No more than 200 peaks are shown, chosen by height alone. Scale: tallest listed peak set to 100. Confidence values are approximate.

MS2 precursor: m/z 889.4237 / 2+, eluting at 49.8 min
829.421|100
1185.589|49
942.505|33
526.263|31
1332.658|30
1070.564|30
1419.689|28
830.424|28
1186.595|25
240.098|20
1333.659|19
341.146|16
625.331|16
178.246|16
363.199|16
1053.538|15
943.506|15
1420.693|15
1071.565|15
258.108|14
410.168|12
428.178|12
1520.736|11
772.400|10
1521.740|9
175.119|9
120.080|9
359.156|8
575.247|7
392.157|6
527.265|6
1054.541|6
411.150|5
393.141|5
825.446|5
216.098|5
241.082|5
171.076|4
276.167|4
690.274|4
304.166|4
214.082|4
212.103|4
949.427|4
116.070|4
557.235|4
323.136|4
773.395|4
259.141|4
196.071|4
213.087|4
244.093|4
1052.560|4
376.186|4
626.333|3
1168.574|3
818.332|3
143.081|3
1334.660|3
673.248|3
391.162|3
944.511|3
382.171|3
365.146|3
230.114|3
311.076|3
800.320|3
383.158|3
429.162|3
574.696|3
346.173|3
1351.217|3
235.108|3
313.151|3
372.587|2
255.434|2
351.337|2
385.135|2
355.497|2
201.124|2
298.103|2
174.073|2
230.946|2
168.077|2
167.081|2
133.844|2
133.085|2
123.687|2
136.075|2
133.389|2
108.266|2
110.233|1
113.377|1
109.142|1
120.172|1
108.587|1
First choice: [Acetyl]-TNTSFDQIGFVYSTR
How sure: favoured
Measured neutral mass: 1776.833 Da
Ions assigned:
- 116.070: a(1)+
- 120.080: imm(F)
- 136.075: imm(Y)
- 175.119: y(1)+
- 216.098: internal NT
- 230.114: a(2)+
- 235.108: internal SF
- 240.098: b(2)-H2O+
- 241.082: b(2)-NH3+
- 244.093: internal DQ
- 258.108: b(2)+
- 259.141: y(2)-NH3+
- 276.167: y(2)+
- 304.166: internal GFV
- 341.146: b(3)-H2O+
- 346.173: y(3)-NH3+
- 359.156: b(3)+
- 363.199: y(3)+
- 391.162: internal FDQ
- 428.178: b(4)-H2O+
- 429.162: b(4)-NH3+
- 526.263: y(4)+
- 527.265: y(4)+ isotope
- 575.247: b(5)-H2O+
- 625.331: y(5)+
- 626.333: y(5)+ isotope
- 690.274: b(6)-H2O+
- 772.400: y(6)+
- 818.332: b(7)-H2O+
- 829.421: y(7)+
- 830.424: y(7)+ isotope
- 942.505: y(8)+
- 943.506: y(8)+ isotope
- 944.511: y(8)+ 2nd isotope
- 949.427: b(8)+
- 1052.560: y(9)-H2O+
- 1053.538: y(9)-NH3+
- 1054.541: y(9)-NH3+ isotope
- 1070.564: y(9)+
- 1071.565: y(9)+ isotope
- 1168.574: y(10)-NH3+
- 1185.589: y(10)+
- 1186.595: y(10)+ isotope
- 1332.658: y(11)+
- 1333.659: y(11)+ isotope
- 1334.660: y(11)+ 2nd isotope
- 1419.689: y(12)+
- 1420.693: y(12)+ isotope
- 1520.736: y(13)+
- 1521.740: y(13)+ isotope

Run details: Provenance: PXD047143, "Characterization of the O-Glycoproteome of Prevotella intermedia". The sample is from Prevotella intermedia ATCC 25611 = DSM 20706. Experimental condition: strain: ATCC 25611. Protein cleavage by trypsin. These spectra were measured on Orbitrap Fusion Lumos.